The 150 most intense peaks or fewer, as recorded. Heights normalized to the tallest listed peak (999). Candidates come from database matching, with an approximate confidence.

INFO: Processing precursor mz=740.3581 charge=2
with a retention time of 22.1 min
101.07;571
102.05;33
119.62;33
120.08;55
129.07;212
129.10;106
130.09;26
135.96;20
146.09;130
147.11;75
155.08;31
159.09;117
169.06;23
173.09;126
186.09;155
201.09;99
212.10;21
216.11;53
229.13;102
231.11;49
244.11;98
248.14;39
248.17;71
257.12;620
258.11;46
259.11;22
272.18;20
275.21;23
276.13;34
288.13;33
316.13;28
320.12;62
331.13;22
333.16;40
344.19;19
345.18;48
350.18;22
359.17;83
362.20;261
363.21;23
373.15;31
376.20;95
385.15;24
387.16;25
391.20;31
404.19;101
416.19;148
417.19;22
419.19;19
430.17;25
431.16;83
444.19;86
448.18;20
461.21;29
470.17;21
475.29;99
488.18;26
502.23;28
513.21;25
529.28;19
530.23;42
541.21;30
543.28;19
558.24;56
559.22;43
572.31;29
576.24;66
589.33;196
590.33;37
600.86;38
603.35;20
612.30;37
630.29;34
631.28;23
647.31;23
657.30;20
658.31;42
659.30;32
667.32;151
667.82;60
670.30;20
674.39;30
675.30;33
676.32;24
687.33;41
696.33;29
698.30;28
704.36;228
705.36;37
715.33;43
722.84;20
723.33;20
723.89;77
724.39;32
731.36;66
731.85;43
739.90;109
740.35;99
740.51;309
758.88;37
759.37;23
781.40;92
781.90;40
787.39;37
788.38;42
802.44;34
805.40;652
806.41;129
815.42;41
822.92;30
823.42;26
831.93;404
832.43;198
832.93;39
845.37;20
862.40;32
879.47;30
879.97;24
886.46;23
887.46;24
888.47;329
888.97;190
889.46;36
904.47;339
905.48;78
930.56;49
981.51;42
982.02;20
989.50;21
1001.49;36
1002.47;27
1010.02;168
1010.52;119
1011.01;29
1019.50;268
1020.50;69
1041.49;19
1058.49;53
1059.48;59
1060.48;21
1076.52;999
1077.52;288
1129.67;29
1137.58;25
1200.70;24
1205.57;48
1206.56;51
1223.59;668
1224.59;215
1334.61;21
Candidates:
1. AGQFGDVTDNINTK, near certain
Elemental formula: C62H98N18O24
Theoretical neutral mass: 1478.7001 Da
Precursor error: +1.0 ppm
Matched intensity: 62%
Bonds covered: 11 of 13
Measured neutral mass: 1478.702 Da
Peak assignments:
a(2)	101.07
F immonium	120.08
b(2)	129.07
y(1)-18	129.10
y(1)-17	130.09
y(1)	147.11
int. GQ	186.09
a(3)	229.13
int. QF-28	248.14
b(3)	257.12
int. QF	276.13
int. FGD	320.12
int. TDN	331.13
int. GQF	333.16
y(3)-18	344.19
y(3)-17	345.18
y(3)	362.20
y(3) iso1	363.21
a(4)	376.20
b(4)-17	387.16
b(4)	404.19
int. FGDV	419.19
b(5)-17	444.19
int. QFGD	448.18
b(5)	461.21
y(4)	475.29
b(6)-18	558.24
b(6)-17	559.22
y(5)-17	572.31
b(6)	576.24
y(5)	589.33
y(5) iso1	590.33
y(11)(2+)	612.30
b(7)-18	657.30
y(12)-18(2+)	667.32
y(12)-18(2+) iso1	667.82
y(12)(2+)	676.32
y(6)-17	687.33
y(13)-17(2+)	696.33
y(6)	704.36
y(6) iso1	705.36
prec-18(2+)	731.36
prec-17(2+)	731.85
prec(2+)	740.35
y(7)-18	787.39
y(7)-17	788.38
y(7)	805.40
y(7) iso1	806.41
y(8)-18	886.46
y(8)-18 iso1	887.46
y(8)	904.47
y(8) iso1	905.48
y(9)-18	1001.49
y(9)-17	1002.47
y(9)	1019.50
y(9) iso1	1020.50
y(10)	1076.52
y(10) iso1	1077.52
y(11)-18	1205.57
y(11)-17	1206.56
y(11)	1223.59
y(11) iso1	1224.59
y(12)-17	1334.61

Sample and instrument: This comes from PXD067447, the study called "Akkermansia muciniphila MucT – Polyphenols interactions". The biological source of the sample is Akkermansia muciniphila ATCC BAA-835. Recorded for this sample: strain: MucT (ATCC BAA-835); material: cells; medium: basal medium; treatment: vehicle control; time: 12 h. Peptides were generated by digestion with trypsin. Mass spectrometer Orbitrap Exploris 480, fragmentation HCD.